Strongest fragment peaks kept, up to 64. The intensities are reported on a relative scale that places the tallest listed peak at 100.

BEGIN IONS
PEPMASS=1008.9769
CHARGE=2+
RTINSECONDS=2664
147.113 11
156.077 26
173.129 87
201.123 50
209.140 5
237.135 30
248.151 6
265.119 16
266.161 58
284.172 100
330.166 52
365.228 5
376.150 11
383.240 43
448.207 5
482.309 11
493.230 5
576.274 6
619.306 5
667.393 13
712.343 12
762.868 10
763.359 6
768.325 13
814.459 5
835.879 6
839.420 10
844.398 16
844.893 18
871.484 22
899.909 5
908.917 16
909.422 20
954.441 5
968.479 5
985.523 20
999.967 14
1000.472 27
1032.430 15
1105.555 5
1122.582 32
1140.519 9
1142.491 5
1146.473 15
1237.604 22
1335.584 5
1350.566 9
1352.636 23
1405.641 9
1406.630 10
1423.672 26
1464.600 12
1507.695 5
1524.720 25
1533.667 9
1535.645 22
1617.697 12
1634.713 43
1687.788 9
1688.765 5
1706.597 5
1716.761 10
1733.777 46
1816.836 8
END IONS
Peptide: TVEYTADDHNGFNAVVHK
Probability: 0.99
PTMs: none
Chemical formula: C88H129N25O30
Monoisotopic mass: 2015.9337 Da
Mass error: +2.7 ppm
Bonds covered: 16 of 17
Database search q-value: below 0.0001
Precursor neutral mass: 2015.939 Da
Peak assignments: 147.113 = y1, 173.129 = a2, 201.123 = b2, 209.140 = internal-VH-CO, 237.135 = internal-VH, 265.119 = internal-YT, 266.161 = y2-H2O, 284.172 = y2, 330.166 = b3, 365.228 = y3-H2O, 383.240 = y3, 482.309 = y4, 493.230 = b4, 619.306 = y11^2+, 667.393 = y6, 712.343 = y13^2+, 762.868 = y14^2+, 768.325 = b14^2+, 814.459 = y7, 835.879 = y15-NH3^2+, 844.398 = y15^2+, 844.893 = y15^2+ isotope, 871.484 = y8, 899.909 = y16-H2O^2+, 908.917 = y16^2+, 909.422 = y16^2+ isotope, 985.523 = y9, 999.967 = precursor-H2O^2+, 1000.472 = precursor-NH3^2+, 1032.430 = b9, 1105.555 = y10-NH3, 1122.582 = y10, 1146.473 = b10, 1237.604 = y11, 1350.566 = b12, 1352.636 = y12, 1423.672 = y13, 1464.600 = b13, 1507.695 = y14-NH3, 1524.720 = y14, 1535.645 = b14, 1617.697 = b15-NH3, 1634.713 = b15, 1687.788 = y15, 1716.761 = b16-NH3, 1733.777 = b16, 1816.836 = y16

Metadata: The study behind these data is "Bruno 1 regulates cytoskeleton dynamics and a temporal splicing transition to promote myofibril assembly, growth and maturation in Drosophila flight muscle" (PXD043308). The sample derives from Drosophila melanogaster. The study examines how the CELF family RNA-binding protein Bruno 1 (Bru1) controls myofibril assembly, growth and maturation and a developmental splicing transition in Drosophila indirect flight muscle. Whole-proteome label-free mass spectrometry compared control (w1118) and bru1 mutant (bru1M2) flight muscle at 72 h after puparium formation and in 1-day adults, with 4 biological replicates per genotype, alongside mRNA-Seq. Sample conditions: material: flight muscle. The proteins were cleaved with trypsin. Instrument: Q Exactive HF, HCD.